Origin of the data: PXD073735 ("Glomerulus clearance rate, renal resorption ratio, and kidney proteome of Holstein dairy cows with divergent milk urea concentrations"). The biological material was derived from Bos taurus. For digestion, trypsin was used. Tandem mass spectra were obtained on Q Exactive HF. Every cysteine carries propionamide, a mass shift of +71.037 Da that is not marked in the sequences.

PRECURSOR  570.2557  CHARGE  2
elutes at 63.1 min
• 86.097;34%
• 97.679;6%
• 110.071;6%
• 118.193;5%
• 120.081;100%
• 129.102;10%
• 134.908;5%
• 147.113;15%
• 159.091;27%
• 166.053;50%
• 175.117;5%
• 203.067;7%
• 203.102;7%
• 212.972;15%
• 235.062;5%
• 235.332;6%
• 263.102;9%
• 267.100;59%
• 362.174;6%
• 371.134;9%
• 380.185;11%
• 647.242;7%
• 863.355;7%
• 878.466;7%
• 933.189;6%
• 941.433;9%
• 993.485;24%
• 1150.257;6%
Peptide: DSWNSGIITM[Oxidation], probability 99%
PTMs: oxidation on M10; Chemical formula: C48H74N12O18S; Monoisotopic mass: 1138.4965 Da; Explained intensity: 47%; Bond coverage: 5 of 9; From protein: MICOS complex subunit MIC13 (MICOS13, A0AAA9TCD6); Location: 178-187; Species: Bos taurus; Observed mass: 1138.497 Da; Termini: one end was not made by the enzyme; Residues the ladder does not order: D1-S2, W3-G6
Matched peaks:
• 86.097;34% <imm. L/I>
• 97.679;6% <?>
• 110.071;6% <?>
• 118.193;5% <?>
• 120.081;100% <?>
• 129.102;10% <?>
• 134.908;5% <?>
• 147.113;15% <?>
• 159.091;27% <imm. W>
• 166.053;50% <y1>
• 175.117;5% <?>
• 203.067;7% <b2>
• 203.102;7% <y2-CH4SO>
• 212.972;15% <?>
• 235.062;5% <?>
• 235.332;6% <?>
• 263.102;9% <?>
• 267.100;59% <y2>
• 362.174;6% <y3-H2O>
• 371.134;9% <b3-H2O>
• 380.185;11% <y3>
• 647.242;7% <b6>
• 863.355;7% <?>
• 878.466;7% <?>
• 933.189;6% <?>
• 941.433;9% <?>
• 993.485;24% <?>
• 1150.257;6% <?>